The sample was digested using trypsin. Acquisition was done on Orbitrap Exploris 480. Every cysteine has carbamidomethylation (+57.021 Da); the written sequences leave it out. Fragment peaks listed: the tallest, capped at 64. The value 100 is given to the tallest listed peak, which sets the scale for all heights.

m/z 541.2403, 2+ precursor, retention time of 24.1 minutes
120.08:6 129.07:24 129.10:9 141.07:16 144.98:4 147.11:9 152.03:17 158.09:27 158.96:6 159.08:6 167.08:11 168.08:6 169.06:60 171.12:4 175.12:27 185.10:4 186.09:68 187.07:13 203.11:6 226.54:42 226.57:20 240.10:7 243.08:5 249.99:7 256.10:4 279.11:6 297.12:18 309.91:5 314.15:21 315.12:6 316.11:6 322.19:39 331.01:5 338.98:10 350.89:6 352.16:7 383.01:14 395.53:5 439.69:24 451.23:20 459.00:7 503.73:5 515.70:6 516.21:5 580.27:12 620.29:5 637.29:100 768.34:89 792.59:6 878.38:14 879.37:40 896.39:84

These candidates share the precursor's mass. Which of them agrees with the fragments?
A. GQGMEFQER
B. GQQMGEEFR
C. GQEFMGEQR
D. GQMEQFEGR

Pick B, GQQMGEEFR. Matched b and y ions: 3 for A, 9 for B, 5 for C and 3 for D.

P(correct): 99%
Assignments: 120.08 imm F, 158.09 a2, 159.08 int. GE-CO, 168.08 b2-H2O, 169.06 b2-NH3, 175.12 y1, 186.09 b2, 187.07 int. GE, 297.12 b3-NH3, 314.15 b3, 316.11 int. GEE, 322.19 y2, 439.69 y7-H2O^2, 451.23 y3, 503.73 y8-H2O^2, 580.27 y4, 637.29 y5, 768.34 y6, 878.38 y7-H2O, 879.37 y7-NH3, 896.39 y7